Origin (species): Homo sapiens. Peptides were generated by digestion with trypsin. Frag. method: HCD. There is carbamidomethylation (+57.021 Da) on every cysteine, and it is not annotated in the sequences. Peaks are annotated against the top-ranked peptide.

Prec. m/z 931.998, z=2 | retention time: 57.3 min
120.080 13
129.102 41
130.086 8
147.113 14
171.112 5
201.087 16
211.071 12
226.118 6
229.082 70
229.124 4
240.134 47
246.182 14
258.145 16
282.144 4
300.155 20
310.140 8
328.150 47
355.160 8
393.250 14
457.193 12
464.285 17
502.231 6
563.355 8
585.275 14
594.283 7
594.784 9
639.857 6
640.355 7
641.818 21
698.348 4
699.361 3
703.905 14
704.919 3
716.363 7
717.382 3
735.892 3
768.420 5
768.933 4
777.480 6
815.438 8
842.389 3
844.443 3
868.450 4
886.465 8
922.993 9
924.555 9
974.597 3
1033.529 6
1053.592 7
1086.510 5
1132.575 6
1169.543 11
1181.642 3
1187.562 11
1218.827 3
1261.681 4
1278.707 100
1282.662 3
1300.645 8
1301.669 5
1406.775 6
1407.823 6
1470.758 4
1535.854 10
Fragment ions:
mz,ion
147.113,y1
246.182,y2
393.250,y3
464.285,y4
563.355,y5
777.480,y7
924.555,y8
1053.592,y9
1278.707,y11
639.857,y11++
703.905,y12++
1535.854,y13
768.420,y13++
229.082,b2
328.150,b3
457.193,b4
1086.510,b9
1187.562,b10
594.283,b10++
1300.645,b11
1470.758,b13
129.102,y1-H2O
130.086,y1-NH3
1261.681,y11-NH3
211.071,b2-H2O
310.140,b3-H2O
1169.543,b10-H2O
585.275,b10-H2O++
641.818,b11-H2O++
201.087,a2
300.155,a3
922.993,precursor-H2O++
171.112,AV internal
226.118,PQ internal
240.134,EK-H2O internal
258.145,EK internal
355.160,PQE internal
502.231,PQEF internal
716.363,PQEFTI internal
120.080,imm F
594.784,b10++ isotope
640.355,y11++ isotope
ID: (ac)-DAVEKPQEFTIVAFVK
Posterior probability: 99%
Mods: acetylation on the N-terminus | Theoretical neutral mass: 1861.9826 Da | Species: Homo sapiens | Observed mass: 1861.981 Da